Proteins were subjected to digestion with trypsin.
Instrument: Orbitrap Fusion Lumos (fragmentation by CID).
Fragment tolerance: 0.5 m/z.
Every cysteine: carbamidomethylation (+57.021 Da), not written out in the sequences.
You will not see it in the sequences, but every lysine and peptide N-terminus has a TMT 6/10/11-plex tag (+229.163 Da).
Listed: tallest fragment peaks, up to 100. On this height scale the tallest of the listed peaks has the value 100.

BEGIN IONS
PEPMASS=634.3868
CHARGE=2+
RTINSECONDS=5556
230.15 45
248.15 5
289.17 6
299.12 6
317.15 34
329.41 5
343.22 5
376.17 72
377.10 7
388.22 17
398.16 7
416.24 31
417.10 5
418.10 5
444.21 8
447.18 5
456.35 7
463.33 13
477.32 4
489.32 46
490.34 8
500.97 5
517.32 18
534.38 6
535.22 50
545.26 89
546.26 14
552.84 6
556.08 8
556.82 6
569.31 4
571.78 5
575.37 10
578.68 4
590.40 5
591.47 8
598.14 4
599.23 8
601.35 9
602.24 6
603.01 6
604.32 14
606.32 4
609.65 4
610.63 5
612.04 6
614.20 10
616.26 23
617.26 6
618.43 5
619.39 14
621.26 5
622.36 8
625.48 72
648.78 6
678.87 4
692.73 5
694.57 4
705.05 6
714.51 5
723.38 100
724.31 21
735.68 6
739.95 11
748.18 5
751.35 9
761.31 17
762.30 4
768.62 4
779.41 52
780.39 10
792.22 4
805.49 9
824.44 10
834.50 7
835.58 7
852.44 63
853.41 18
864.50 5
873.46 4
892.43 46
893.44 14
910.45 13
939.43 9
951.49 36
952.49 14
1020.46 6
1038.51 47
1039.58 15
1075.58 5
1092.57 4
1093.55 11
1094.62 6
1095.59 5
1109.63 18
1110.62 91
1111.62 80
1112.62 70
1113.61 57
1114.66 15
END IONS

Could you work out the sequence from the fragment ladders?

Neutral mass 1266.759 Da (precursor m/z 634.3868, 2+).

Reading the y ions from the C-terminus, with water plus a proton (19.018) as the start:
y1 376.17: +357.15 = K(+229.16)
y2 489.32: +113.15 = L/I
y4 723.38: +234.06 = a gap that could be A + Y, or F + S, or H + P, or M(+15.99) + S
y5 852.44: +129.06 = E
y6 951.49: +99.05 = V
Whole peptide (MH+) minus the last y ion: 316.28 = S with the terminal +229.16

The b ions, taken from the N-terminus, build up from a proton (1.007):
b1 317.15: +316.14 = S with the terminal +229.16
b2 416.24: +99.09 = V
b3 545.26: +129.02 = E
b5 779.41: +234.15 = a gap that could be A + Y, or F + S, or H + P, or M(+15.99) + S
b6 892.43: +113.02 = L/I
Difference between MH+ less water and the last b ion: 357.33 = K(+229.16)

Sequence with mass gaps: SVE<gap 234.15>LK. Leu and Ile weigh the same, so both are written L.

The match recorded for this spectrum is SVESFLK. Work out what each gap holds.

SF weighs 234.100, for the gap of 234.15.
Total: 1266.759 Da calculated, 1266.759 Da from the precursor.

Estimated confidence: fairly confident
Peak assignments: 289.17: a_1 | 317.15: b_1 | 376.17: y_1 | 377.10: y_1 isotope | 388.22: a_2 | 398.16: b_2-H2O | 416.24: b_2 | 417.10: b_2 isotope | 489.32: y_2 | 490.34: y_2 isotope | 517.32: a_3 | 545.26: b_3 | 546.26: b_3 isotope | 604.32: a_4 | 614.20: b_4-H2O | 619.39: y_3-NH3 | 625.48: parent-H2O^2 | 723.38: y_4 | 724.31: y_4 isotope | 751.35: a_5 | 761.31: b_5-H2O | 762.30: b_5-H2O isotope | 779.41: b_5 | 780.39: b_5 isotope | 834.50: y_5-H2O | 852.44: y_5 | 853.41: y_5 isotope | 864.50: a_6 | 892.43: b_6 | 893.44: b_6 isotope | 951.49: y_6 | 952.49: y_6 isotope